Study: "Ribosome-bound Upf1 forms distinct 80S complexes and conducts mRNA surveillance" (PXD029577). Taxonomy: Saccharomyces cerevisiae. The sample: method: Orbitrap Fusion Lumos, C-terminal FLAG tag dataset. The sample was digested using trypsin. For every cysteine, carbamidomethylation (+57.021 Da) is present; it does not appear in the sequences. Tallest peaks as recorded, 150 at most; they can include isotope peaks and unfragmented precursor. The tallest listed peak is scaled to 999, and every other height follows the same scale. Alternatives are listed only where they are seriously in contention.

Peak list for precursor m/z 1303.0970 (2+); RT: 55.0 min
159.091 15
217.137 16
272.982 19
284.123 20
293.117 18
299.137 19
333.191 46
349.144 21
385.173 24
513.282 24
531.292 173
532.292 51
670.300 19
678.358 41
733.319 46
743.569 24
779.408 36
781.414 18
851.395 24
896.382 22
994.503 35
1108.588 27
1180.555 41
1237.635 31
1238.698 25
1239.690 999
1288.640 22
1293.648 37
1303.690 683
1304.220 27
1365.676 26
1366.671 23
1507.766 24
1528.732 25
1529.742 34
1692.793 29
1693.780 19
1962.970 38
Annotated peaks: 159.091: W immonium | 284.123: b3-18 | 333.191: y2 | 385.173: b4-18 | 513.282: y4-18 | 531.292: y4 | 532.292: y4+i | 678.358: y5 | 733.319: b7-18 | 779.408: y6 | 896.382: b8-18 | 994.503: y8 | 1365.676: y11 | 1366.671: y11+i | 1528.732: y12 | 1529.742: y12+i
Peptide: ETATSNFYYYEELSQTFPTWK (0.90)
PTMs: none | Formula: C122H165N25O39 | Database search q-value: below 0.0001 | Protein match: Coatomer subunit epsilon (SEC28, P40509) | Protein positions: 178-198 | Order not fixed by the main ion series: E1-Y9, E11-L13, S14-Q15, P18-T19, W20-K21